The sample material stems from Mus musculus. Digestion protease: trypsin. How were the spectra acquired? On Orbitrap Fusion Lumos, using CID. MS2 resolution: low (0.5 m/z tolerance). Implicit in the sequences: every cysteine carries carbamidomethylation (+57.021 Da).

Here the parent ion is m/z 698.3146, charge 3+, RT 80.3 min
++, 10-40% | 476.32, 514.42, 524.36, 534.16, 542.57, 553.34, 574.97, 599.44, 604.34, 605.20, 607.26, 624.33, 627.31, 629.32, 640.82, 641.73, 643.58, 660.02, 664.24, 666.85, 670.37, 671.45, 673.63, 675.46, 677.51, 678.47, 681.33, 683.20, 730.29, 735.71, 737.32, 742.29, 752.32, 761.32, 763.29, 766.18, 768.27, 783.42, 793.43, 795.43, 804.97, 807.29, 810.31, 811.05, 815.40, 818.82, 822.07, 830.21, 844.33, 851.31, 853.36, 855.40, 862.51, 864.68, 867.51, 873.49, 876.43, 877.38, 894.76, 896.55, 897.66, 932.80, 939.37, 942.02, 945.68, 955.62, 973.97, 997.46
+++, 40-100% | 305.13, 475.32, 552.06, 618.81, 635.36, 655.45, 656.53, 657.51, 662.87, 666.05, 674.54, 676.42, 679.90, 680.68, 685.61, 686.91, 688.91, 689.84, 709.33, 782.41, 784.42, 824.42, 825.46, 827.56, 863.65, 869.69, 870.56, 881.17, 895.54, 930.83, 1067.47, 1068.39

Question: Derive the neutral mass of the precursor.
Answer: It is 2091.922 Da, since (m/z − 1.00728) × 3 gives that value.

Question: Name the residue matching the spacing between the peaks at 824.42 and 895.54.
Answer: That is a gap of 71.12, so it matches alanine (A) (residue mass 71.04).

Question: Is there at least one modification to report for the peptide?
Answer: Yes, this peptide has oxidation on M3.

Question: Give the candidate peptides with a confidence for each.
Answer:
* LGM[+15.9949]TDAFEEGMADFSGIASK - confident, 99%

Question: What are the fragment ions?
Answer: 305.13 (y3+); 475.32 (y5+); 709.33 (y7+); 824.42 (y8+); 895.54 (y9+); 542.57 (y11++); 605.20 (b6+); 752.32 (b7+); 1067.47 (b10+); 635.36 (b12++); 810.31 (b15++); 894.76 (b17++); 973.97 (b19++); 534.16 (b5+ or b10++); 476.32 (y5+ isotope); 825.46 (y8+ isotope); 896.55 (y9+ isotope); 1068.39 (b10+ isotope)

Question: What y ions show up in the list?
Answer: y3, y5, y7, y8, y9 and y11.

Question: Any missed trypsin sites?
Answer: Missed cleavages: none.

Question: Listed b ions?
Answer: b6, b7, b10, b12, b15, b17 and b19.

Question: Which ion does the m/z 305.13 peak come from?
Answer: m/z 305.13 is due to y3+, that is, the last 3 residues (ASK), charge 1+.